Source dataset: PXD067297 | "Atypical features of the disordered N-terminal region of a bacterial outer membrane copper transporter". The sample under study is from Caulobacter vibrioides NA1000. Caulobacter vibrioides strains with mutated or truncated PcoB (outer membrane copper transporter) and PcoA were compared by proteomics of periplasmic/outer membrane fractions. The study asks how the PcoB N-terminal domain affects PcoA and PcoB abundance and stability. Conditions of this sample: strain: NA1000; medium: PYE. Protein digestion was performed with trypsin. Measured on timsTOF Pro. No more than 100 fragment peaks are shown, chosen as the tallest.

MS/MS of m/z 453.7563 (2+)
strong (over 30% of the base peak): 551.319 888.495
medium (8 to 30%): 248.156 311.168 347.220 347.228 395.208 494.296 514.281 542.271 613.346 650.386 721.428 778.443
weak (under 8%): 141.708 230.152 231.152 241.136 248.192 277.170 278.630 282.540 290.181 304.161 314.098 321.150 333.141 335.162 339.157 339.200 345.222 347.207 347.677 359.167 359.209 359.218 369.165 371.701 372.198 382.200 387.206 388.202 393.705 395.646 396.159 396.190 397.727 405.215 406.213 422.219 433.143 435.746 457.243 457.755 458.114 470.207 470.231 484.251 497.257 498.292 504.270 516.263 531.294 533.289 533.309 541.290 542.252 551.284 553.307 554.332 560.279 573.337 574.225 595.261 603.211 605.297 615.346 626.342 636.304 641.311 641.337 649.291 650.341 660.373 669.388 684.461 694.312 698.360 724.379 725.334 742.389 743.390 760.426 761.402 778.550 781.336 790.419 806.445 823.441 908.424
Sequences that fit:
* QGAVGFVTK - 99%
Modifications: none
Molecular formula: C41H67N11O12
Matched intensity: 48%
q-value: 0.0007
Protein's organism: Caulobacter vibrioides
Cleavage: one end was not made by the enzyme
Marked peaks: 230.152 (y2-H2O) | 248.156 (y2) | 347.228 (y3) | 395.208 (b5-H2O) | 396.190 (b5-NH3) | 405.215 (int(GFVT)) | 494.296 (y4) | 533.309 (y5-H2O) | 542.271 (b6-H2O) | 551.319 (y5) | 560.279 (b6) | 641.337 (b7-H2O) | 650.386 (y6) | 721.428 (y7) | 742.389 (b8-H2O) | 760.426 (y8-H2O) | 778.443 (y8)